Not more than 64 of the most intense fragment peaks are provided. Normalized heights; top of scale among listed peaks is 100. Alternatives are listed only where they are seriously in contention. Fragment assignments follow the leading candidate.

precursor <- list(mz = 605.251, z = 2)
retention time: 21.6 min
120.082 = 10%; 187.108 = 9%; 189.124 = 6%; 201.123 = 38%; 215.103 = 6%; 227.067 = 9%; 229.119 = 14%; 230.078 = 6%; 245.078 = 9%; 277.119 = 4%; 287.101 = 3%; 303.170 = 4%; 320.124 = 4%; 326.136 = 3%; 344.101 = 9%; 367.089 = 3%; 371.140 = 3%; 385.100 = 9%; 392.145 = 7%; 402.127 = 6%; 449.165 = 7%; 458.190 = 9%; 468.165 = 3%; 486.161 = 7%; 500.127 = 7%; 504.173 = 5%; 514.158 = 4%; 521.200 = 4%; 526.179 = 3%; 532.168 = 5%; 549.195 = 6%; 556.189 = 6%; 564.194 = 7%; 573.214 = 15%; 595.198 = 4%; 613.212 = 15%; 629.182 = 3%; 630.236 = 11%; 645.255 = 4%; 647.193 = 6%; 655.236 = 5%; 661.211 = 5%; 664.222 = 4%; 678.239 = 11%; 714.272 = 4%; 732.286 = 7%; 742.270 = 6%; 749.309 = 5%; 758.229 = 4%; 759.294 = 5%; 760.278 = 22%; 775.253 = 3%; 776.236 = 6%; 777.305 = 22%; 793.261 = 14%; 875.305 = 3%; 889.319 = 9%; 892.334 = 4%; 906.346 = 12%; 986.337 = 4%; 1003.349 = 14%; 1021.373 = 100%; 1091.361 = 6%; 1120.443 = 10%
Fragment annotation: 189.12 (y2 +VA), 229.12 (b2 +DI), 458.19 (b4 +DN), 573.21 (b5 +D), 630.24 (b6 +G), 777.31 (b7 +F), 906.35 (b8 +E), 1021.37 (b9 +D), 1120.44 (b10 +V), 326.14 (b3-H2O), 556.19 (b5-NH3), 613.21 (b6-NH3), 759.29 (b7-H2O), 760.28 (b7-NH3), 889.32 (b8-NH3), 201.12 (a2), 749.31 (a7), 187.11 (int(DV-CO)), 215.10 (int(DV)), 227.07 (int(ED-H2O)), 230.08 (int(DN)), 245.08 (int(ED)), 277.12 (int(FE)), 287.10 (int(NDG)), 320.12 (int(DGF)), 392.15 (int(FED)), 402.13 (int(DNDG)), 449.17 (int(DGFE)), 120.08 (imm. F)
Sequence: DIDNDGFEDVA (confident, 99%)
Modifications: none; Formula: C50H72N12O23; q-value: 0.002; Protein match: Integrin alpha-4 (ITGA4, P13612); Organism: Homo sapiens; Order not fixed by the main ion series: D1-I2, D3-N4

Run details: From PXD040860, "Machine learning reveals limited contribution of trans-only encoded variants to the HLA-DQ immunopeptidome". Sample organism: Homo sapiens. The sample: run type: fraction series; strain: IHW09084; material: HLA-homozygous B lymphoblastoid cells; medium: RPMI with 15% fetal bovine serum and sodium pyruvate; extract: HLA-DQ-bound peptides (SPVL3 antibody affinity eluate); fraction: RP-HPLC fraction 20. Undigested sample; no protease applied. Run on TripleTOF 5600.